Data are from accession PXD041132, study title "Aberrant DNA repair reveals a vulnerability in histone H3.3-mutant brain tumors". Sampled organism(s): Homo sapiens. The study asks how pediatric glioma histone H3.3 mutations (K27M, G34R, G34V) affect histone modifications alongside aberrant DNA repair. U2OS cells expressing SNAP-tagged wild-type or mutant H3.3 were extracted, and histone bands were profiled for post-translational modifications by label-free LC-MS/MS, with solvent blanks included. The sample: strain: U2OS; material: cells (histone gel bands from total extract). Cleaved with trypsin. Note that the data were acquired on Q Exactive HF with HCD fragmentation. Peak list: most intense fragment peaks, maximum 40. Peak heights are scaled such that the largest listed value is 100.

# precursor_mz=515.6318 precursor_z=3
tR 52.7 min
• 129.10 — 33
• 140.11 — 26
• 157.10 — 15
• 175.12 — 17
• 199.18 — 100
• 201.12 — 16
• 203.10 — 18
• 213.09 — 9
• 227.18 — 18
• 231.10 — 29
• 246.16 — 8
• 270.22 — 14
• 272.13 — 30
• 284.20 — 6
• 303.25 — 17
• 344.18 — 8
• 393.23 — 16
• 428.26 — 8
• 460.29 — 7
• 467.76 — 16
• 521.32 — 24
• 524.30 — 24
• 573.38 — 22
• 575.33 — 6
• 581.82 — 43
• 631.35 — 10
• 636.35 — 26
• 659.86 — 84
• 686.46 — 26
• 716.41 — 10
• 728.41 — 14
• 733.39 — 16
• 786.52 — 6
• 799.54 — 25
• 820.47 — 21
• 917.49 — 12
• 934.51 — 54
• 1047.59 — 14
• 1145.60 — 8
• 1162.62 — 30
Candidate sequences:
1. IIGVDINK[Propionyl]DKFAR - fairly confident, 90%
Modifications: propionylation on K8
Formula: C70H117N19O20
Calculated monoisotopic mass: 1543.8722 Da
Share of listed intensity explained: 70%
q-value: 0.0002
From protein: Alcohol dehydrogenase class-3 (ADH5, P11766)
Observed mass: 1543.874 Da
Annotation: y1 = 175.12, y2 = 246.16, y3 = 393.23, y4 = 521.32, y5 = 636.35, y6 = 820.47, y7 = 934.51, y7++ = 467.76, y8 = 1047.59, y8++ = 524.30, y9 = 1162.62, y9++ = 581.82, y10++ = 631.35, y11++ = 659.86, y12++ = 716.41, b2 = 227.18, b3 = 284.20, y7-NH3 = 917.49, y9-NH3 = 1145.60, a2 = 199.18, int(GV-CO) = 129.10, int(GV) = 157.10, int(GVD) = 272.13